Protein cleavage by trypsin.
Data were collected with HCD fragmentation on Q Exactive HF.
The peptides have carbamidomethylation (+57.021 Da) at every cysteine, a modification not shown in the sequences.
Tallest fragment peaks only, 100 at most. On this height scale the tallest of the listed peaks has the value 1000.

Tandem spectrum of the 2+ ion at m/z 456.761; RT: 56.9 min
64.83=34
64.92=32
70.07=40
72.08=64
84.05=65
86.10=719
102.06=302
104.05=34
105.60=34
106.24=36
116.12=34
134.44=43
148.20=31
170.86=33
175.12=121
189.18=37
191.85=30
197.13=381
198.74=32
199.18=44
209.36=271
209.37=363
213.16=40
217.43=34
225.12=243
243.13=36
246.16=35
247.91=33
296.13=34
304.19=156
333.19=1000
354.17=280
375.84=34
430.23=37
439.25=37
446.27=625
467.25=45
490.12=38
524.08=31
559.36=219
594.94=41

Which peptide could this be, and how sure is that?
  (pyro)-QLELISAR | 0.99

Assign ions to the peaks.
* 84.05 = a(1)
* 86.10 = imm L/I
* 102.06 = imm E
* 175.12 = y(1)
* 197.13 = a(2)
* 225.12 = b(2)
* 243.13 = internal LE
* 246.16 = y(2)
* 333.19 = y(3)
* 354.17 = b(3)
* 439.25 = a(4)
* 446.27 = y(4)
* 467.25 = b(4)
* 559.36 = y(5)

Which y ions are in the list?
y1, y2, y3, y4 and y5.

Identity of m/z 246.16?
What appears at m/z 246.16 is y(2), namely the last 2 residues (AR), charge 1+.

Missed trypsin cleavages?
It has none.